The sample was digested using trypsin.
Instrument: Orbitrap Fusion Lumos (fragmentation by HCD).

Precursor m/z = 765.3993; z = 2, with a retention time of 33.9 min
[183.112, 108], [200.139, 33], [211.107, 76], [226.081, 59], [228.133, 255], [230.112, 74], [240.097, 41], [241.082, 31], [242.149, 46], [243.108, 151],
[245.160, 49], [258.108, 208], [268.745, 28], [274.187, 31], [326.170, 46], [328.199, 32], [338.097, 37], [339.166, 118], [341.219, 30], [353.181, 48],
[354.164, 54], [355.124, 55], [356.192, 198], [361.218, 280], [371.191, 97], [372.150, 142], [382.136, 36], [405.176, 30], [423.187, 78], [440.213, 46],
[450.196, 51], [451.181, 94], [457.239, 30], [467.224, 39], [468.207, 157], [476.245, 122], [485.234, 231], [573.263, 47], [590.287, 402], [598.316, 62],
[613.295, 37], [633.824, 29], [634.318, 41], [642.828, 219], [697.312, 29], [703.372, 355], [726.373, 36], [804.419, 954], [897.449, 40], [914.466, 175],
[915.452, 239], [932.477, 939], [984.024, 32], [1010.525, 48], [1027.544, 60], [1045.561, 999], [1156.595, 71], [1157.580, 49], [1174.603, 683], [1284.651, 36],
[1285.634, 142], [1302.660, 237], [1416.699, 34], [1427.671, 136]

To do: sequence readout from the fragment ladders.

Precursor at m/z 765.3993 and 2+, hence neutral mass 1528.784 Da.

We read the y series from the C-terminus, starting from water plus a proton (19.018):
y2 274.187: +255.169 = possibly R + V (order not shown)
y3 361.218: +87.031 = S
y4 476.245: +115.027 = D
y5 590.287: +114.042 = N
y6 703.372: +113.085 = L/I
y7 804.419: +101.047 = T
y8 932.477: +128.058 = Q
y9 1045.561: +113.084 = L/I
y10 1174.603: +129.042 = E
y11 1302.660: +128.057 = Q
y12 1416.699: +114.039 = N
How far from the last y ion to MH+? 113.09 = L/I

b ladder as read from the N-terminus, with a proton (1.007) as the base:
b2 228.133: +227.126 = possibly A + R, or L/I + N, or Q + V (order not shown)
b3 356.192: +128.059 = Q
b4 485.234: +129.042 = E
b5 598.316: +113.082 = L/I
b6 726.373: +128.057 = Q

Putting the steps together: LNQELQTLNDS<gap 255.169>. This is not a full sequence. Leu and Ile weigh the same, so both are written L.

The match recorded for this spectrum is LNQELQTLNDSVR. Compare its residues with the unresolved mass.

255.169 = VR (calculated 255.170)
Total: 1528.785 Da calculated, 1528.784 Da from the precursor.

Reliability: 99%
Interpreted peaks:
  274.187 y2
  361.218 y3
  476.245 y4
  590.287 y5
  703.372 y6
  804.419 y7
  932.477 y8
  1045.561 y9
  1174.603 y10
  1302.660 y11
  1416.699 y12
  228.133 b2
  356.192 b3
  485.234 b4
  598.316 b5
  726.373 b6
  573.263 y5-NH3
  914.466 y8-H2O
  915.452 y8-NH3
  1027.544 y9-H2O
  1156.595 y10-H2O
  1157.580 y10-NH3
  1284.651 y11-H2O
  1285.634 y11-NH3
  642.828 y11-H2O++
  211.107 b2-NH3
  339.166 b3-NH3
  467.224 b4-H2O
  468.207 b4-NH3
  200.139 a2
  328.199 a3
  457.239 a4
  230.112 QT internal
  240.097 QE-H2O internal
  242.149 LQ internal
  243.108 NQ internal
  258.108 QE internal
  353.181 QEL-H2O internal
  371.191 QEL internal
  372.150 NQE internal